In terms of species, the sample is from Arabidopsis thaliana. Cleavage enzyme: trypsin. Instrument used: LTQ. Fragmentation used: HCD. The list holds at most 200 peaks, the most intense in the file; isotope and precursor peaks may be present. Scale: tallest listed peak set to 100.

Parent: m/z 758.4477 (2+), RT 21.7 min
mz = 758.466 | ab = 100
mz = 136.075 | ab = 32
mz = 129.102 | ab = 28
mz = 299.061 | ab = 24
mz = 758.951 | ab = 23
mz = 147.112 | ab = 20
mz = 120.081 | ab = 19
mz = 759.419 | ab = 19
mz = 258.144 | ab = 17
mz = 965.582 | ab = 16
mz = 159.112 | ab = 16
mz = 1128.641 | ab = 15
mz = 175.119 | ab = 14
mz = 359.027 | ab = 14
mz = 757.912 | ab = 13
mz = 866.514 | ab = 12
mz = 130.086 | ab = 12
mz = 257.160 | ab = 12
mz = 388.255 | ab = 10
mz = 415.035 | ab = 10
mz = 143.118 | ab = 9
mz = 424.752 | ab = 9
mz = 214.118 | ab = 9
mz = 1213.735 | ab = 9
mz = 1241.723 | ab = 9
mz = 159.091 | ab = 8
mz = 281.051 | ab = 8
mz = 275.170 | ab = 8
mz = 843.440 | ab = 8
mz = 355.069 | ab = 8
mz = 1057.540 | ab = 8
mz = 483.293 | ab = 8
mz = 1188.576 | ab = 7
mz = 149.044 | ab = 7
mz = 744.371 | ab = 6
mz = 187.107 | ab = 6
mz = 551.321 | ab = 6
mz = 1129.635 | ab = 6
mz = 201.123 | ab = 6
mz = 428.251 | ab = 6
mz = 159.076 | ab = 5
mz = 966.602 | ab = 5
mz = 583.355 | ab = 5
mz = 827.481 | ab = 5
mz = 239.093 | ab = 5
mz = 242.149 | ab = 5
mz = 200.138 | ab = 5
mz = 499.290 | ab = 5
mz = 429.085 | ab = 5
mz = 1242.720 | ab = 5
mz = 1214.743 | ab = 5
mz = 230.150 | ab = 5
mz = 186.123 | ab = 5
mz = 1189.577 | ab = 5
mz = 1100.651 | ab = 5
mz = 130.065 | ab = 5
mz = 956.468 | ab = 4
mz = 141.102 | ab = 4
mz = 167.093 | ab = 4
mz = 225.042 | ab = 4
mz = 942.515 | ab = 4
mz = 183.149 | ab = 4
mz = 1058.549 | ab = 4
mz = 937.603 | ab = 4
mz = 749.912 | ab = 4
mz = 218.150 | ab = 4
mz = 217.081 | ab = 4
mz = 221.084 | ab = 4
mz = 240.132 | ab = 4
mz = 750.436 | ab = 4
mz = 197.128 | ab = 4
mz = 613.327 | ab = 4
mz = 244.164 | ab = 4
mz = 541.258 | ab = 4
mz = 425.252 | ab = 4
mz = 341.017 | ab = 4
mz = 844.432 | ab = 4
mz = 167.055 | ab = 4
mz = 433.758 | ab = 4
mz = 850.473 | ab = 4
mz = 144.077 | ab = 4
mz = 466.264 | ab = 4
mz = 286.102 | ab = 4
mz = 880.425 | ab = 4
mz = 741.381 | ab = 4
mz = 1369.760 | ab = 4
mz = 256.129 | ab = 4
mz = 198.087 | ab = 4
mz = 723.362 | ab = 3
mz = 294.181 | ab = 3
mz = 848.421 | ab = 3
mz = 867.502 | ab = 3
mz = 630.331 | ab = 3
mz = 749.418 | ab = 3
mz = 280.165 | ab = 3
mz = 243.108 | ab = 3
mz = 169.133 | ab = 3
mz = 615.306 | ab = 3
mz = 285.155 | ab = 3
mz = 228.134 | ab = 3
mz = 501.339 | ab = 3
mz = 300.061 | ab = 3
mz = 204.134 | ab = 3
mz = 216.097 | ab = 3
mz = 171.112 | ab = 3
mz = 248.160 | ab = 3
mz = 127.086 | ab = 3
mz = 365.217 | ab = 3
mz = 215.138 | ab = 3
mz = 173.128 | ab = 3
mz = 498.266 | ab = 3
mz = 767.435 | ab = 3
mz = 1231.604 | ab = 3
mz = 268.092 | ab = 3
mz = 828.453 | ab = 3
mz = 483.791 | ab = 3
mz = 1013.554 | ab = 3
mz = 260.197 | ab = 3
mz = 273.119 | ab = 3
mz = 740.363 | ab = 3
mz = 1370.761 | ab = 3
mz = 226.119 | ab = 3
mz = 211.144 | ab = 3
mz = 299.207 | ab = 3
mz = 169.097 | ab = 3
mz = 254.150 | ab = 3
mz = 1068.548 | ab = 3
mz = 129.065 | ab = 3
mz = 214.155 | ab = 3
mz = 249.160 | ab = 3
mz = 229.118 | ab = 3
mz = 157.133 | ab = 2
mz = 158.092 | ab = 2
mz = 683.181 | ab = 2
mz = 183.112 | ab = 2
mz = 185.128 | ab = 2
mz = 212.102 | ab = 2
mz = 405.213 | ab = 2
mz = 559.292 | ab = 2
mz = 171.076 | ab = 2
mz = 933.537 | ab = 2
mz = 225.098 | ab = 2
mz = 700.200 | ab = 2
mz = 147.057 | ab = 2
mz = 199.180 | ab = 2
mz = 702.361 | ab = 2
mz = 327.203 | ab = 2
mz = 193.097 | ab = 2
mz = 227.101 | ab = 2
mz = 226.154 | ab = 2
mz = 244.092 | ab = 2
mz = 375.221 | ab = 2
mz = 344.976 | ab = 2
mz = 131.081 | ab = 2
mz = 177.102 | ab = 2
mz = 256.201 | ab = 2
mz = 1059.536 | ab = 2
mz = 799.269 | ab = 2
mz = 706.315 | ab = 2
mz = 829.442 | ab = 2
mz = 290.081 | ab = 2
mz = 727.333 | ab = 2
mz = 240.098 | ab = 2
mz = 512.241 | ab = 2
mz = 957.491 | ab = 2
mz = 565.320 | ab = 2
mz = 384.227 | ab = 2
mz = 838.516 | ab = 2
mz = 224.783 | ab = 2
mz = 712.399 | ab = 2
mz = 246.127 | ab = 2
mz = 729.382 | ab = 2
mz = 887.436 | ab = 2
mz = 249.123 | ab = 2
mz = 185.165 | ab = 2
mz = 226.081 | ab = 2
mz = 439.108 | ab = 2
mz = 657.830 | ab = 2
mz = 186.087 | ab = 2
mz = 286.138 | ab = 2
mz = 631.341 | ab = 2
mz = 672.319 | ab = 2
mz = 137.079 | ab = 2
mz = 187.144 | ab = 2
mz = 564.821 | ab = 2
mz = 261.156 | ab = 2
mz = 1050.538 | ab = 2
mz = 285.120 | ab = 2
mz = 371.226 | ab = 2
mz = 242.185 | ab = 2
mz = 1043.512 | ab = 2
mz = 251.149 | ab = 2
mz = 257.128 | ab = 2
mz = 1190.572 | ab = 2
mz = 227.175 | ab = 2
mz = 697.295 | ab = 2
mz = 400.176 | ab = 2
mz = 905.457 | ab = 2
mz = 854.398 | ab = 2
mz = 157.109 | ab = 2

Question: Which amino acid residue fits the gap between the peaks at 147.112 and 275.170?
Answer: The gap is 128.058, which matches glutamine (Q), residue mass 128.059.

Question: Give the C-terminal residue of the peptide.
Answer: K = lysine.

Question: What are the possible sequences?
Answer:
1) REAILPSVVYIQK	99%

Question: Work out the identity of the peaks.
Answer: 147.112 = y1, 275.170 = y2, 388.255 = y3, 551.321 = y4, 933.537 = y8, 583.355 = b5, 767.435 = b7, 384.227 = b7++, 866.514 = b8, 433.758 = b8++, 965.582 = b9, 483.293 = b9++, 1128.641 = b10, 564.821 = b10++, 1241.723 = b11, 129.102 = y1-H2O, 130.086 = y1-NH3, 257.160 = y2-H2O, 258.144 = y2-NH3, 371.226 = y3-NH3, 375.221 = b7-H2O++, 424.752 = b8-H2O++, 838.516 = a8, 1100.651 = a10, 1213.735 = a11, 405.213 = internal-YIQ, 136.075 = immonium Y, 137.079 = immonium Y 13C, 425.252 = b8-H2O++ 13C, 483.791 = b9++ 13C, 565.320 = b10++ 13C, 1129.635 = b10 13C, 1214.743 = a11 13C, 1242.720 = b11 13C

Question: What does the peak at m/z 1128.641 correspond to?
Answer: m/z 1128.641 is labelled b10, which refers to the first 10 residues (REAILPSVVY), charge 1+.

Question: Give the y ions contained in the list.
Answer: y1, y2, y3, y4 and y8.

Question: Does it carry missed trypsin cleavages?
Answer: 1, located after R1.